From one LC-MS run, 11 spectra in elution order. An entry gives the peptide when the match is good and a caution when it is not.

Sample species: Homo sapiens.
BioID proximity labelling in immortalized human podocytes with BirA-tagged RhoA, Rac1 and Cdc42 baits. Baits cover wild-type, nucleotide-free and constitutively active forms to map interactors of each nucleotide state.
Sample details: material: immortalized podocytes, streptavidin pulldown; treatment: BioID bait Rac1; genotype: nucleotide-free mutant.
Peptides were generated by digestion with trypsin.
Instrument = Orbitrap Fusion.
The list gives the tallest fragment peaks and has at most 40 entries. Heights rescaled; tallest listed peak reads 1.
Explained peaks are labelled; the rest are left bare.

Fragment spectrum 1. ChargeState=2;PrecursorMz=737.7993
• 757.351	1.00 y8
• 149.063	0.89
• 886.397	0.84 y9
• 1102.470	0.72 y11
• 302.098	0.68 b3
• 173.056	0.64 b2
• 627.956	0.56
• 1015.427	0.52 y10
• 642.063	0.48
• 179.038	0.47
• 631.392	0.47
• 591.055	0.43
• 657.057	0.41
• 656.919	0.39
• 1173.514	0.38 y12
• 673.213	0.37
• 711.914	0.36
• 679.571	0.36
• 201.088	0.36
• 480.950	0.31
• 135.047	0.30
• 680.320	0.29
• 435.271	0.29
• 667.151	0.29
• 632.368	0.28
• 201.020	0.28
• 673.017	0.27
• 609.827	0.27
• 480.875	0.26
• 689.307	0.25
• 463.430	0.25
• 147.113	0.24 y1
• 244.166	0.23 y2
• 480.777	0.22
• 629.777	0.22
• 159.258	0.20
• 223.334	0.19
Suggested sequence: GDEASEEGQN(-17.03)GSSPK (65%); else GDEASEEGQ(-17.03)NGSSPK (10%)
These differ only in where the modification sits.

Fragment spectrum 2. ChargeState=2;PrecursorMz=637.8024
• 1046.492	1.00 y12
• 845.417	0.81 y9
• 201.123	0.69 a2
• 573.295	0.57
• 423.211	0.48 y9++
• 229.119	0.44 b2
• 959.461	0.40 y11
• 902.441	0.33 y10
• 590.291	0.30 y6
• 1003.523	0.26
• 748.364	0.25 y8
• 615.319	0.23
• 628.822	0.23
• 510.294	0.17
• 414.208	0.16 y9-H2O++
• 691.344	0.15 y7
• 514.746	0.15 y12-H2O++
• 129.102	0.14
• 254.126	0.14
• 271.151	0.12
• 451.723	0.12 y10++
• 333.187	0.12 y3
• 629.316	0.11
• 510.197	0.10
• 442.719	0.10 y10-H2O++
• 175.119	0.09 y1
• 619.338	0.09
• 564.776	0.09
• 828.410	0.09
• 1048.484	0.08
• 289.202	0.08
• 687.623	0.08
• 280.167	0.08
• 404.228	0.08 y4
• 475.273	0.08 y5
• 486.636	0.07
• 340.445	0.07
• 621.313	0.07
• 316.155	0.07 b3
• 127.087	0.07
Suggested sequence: VESGGPGTS(+27.99)AASAR (85%)
Modifications: formylation on S9
Calculated monoisotopic mass: 1273.5899 Da
Cleavages seen: 11 of 13
Residues whose order the peaks leave open: V1-E2, S12-A13

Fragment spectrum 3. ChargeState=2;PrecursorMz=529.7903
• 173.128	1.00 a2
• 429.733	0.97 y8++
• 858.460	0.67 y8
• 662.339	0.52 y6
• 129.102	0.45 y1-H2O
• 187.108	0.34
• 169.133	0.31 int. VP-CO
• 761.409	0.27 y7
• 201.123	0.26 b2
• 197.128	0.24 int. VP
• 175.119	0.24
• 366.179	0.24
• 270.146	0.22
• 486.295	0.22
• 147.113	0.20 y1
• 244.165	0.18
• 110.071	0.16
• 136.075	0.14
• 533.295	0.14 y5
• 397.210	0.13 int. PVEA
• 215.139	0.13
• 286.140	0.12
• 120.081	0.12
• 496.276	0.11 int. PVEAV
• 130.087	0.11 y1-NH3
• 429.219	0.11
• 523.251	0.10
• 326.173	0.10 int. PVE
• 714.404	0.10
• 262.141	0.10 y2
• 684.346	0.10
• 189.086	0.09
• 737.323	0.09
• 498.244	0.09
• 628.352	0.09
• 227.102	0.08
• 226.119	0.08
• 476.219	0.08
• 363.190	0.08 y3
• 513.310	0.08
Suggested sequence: TVPVEAVTS(+27.99)K (90%)
Modifications: formylation on S9
Calculated monoisotopic mass: 1057.5655 Da
Cleavages seen: 7 of 9
Residues whose order the peaks leave open: T1-V2, A6-V7

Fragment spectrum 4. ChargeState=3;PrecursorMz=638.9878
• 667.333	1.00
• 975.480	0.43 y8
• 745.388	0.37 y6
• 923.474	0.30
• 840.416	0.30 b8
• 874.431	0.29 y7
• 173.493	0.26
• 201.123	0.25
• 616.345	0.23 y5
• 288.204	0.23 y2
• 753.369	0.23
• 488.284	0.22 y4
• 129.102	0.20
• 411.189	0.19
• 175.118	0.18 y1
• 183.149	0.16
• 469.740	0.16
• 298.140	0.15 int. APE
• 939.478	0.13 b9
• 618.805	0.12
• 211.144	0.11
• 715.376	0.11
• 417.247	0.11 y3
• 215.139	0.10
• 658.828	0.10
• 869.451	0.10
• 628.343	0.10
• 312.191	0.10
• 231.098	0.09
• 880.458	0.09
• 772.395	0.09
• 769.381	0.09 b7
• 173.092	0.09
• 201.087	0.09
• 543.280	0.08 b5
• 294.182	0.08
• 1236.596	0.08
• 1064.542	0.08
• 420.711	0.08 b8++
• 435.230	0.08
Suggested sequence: LKDDAPEAVTEEQAELR via the M+1 peak (99%)
Modifications: none
Calculated monoisotopic mass: 1912.9378 Da
Cleavages seen: 11 of 16
Residues whose order the peaks leave open: L1-A5, P6-E7

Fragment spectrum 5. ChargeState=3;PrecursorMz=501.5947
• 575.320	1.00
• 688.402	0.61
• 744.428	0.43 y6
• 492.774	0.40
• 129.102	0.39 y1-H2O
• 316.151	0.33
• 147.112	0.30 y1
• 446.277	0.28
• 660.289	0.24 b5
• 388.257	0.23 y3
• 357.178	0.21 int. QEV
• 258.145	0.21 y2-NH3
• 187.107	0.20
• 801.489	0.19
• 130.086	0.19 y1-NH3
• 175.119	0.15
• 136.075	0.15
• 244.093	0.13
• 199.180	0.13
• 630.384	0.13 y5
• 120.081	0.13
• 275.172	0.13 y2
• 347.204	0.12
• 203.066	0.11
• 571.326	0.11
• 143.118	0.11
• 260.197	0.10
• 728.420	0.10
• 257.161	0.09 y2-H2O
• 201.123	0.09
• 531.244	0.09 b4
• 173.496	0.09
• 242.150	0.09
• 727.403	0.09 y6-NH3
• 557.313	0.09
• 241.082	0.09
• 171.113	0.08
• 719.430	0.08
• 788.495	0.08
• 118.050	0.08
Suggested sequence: SK(+58.01)EQEVNELLQK (70%)

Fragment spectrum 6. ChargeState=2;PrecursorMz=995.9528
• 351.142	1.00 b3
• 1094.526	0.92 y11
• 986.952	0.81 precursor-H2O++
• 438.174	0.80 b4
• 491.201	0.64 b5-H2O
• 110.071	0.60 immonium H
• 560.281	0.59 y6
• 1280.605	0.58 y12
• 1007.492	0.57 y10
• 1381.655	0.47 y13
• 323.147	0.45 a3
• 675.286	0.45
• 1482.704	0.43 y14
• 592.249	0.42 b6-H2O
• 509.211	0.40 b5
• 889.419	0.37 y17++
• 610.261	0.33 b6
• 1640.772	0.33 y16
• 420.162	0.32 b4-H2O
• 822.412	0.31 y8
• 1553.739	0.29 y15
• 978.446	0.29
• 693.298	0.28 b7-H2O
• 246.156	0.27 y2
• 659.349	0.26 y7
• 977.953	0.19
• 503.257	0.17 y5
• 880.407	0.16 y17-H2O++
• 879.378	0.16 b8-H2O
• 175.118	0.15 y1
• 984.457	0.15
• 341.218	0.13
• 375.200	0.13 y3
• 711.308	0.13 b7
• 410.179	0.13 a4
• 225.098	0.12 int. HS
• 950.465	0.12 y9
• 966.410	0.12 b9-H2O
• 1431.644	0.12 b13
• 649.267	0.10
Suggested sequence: (+27.99)-NAHSATTWSGQYVGGAEAR (90%)
Modifications: formylation on the N-terminus
Calculated monoisotopic mass: 1989.8929 Da
Cleavages seen: 16 of 18
Residues whose order the peaks leave open: N1-A2, G15-A16

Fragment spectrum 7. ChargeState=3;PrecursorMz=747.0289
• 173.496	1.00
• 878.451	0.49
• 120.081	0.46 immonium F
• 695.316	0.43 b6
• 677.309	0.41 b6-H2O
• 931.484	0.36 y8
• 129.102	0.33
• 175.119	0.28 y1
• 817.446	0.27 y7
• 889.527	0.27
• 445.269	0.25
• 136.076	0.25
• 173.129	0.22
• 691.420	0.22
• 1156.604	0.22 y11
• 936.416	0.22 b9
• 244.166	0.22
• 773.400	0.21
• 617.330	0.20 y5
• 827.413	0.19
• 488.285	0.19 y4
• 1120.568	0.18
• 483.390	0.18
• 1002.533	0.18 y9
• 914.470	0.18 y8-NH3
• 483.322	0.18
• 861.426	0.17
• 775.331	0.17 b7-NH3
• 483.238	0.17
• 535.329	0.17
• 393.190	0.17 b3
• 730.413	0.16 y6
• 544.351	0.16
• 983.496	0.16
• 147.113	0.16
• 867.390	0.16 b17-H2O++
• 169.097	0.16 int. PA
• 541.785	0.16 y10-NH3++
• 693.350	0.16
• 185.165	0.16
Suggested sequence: (+27.99)-HLNSSQPSGFGPANSLEDVVR (85%)
Modifications: formylation on the N-terminus
Calculated monoisotopic mass: 2238.0665 Da
Cleavages seen: 11 of 20
Residues whose order the peaks leave open: H1-N3, S4-Q6, P7-G9, G11-P12, D18-V20

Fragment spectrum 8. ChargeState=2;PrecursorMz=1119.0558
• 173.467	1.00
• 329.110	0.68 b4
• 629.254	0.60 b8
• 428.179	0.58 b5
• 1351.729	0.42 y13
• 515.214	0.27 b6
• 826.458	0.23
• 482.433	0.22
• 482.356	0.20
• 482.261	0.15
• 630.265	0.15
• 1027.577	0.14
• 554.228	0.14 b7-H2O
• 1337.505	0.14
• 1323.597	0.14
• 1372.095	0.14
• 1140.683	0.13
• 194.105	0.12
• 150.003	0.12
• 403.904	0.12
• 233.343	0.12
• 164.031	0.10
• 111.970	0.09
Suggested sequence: (+27.99)-GGADVSGGVSAPDISLGEGHLSVK (40%)

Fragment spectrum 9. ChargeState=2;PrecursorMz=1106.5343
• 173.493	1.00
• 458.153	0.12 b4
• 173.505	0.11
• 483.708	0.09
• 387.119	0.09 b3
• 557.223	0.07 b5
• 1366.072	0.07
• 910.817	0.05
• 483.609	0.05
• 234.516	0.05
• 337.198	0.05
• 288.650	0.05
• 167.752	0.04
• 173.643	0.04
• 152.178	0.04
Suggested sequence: (+27.99)-ENDAVWLATQNHSTLVTER (40%)

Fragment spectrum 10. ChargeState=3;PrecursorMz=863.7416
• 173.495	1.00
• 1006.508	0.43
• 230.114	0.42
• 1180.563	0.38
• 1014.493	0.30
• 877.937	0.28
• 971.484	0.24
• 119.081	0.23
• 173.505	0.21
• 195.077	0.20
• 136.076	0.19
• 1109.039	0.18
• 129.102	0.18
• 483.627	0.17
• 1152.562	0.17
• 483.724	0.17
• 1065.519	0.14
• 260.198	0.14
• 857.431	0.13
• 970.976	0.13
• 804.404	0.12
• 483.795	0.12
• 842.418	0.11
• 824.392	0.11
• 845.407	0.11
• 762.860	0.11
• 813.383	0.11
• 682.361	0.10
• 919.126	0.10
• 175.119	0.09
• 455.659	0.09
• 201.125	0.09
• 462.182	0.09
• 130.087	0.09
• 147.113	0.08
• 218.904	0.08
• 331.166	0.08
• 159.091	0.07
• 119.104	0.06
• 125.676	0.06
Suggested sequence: unidentified

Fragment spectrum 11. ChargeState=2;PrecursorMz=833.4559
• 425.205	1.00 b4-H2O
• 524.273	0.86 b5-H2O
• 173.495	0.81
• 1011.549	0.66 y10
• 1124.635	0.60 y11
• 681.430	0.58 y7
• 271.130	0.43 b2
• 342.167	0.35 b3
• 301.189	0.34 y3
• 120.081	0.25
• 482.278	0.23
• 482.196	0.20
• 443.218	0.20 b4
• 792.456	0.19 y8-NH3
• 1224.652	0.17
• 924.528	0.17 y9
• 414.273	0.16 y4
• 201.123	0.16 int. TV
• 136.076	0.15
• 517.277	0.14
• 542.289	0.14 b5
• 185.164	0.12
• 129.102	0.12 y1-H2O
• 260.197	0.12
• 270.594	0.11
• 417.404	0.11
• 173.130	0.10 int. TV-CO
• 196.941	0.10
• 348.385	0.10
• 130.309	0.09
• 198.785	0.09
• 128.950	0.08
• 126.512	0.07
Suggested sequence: (+27.99)-ELATVLSDQPGLLGPK (90%)
Modifications: formylation on the N-terminus
Calculated monoisotopic mass: 1664.8985 Da
Cleavages seen: 9 of 15
Residues whose order the peaks leave open: E1-L2, D8-Q9, P10-L12, G14-K16